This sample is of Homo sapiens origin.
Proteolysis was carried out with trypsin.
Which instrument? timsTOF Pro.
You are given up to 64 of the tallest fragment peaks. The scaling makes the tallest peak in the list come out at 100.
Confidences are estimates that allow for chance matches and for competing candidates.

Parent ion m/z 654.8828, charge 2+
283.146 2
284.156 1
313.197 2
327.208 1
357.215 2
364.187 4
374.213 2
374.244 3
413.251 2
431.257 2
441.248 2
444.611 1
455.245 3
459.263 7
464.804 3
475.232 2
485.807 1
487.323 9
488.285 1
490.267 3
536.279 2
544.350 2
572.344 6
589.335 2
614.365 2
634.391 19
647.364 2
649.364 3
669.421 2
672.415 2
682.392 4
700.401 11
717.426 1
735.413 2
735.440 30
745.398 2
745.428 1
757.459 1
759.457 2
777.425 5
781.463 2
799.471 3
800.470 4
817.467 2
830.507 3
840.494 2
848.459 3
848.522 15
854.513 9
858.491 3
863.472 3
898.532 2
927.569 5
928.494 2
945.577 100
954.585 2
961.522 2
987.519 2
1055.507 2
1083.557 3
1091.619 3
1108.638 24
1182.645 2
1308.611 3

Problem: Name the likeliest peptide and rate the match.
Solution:
#1 SLYPLTFIQVK (99%)

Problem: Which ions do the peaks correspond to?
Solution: y(3)-NH3 = 357.215, b(3) = 364.187, y(3) = 374.244, int. PLTF = 459.263, y(4) = 487.323, int. FIQV = 488.285, int. TFIQ = 490.267, int. PLTFI = 572.344, y(5) = 634.391, int. PLTFIQ = 700.401, y(6)-H2O = 717.426, y(6) = 735.440, y(7)-H2O = 830.507, y(7) = 848.522, y(8)-H2O = 927.569, y(8) = 945.577, y(9)-NH3 = 1091.619, y(9) = 1108.638

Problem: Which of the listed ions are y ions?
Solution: y3, y4, y5, y6, y7, y8 and y9.

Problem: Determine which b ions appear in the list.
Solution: b3.

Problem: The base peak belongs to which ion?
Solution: The annotation at m/z 945.577 is y(8), which stands for the last 8 residues (PLTFIQVK), charge 1+.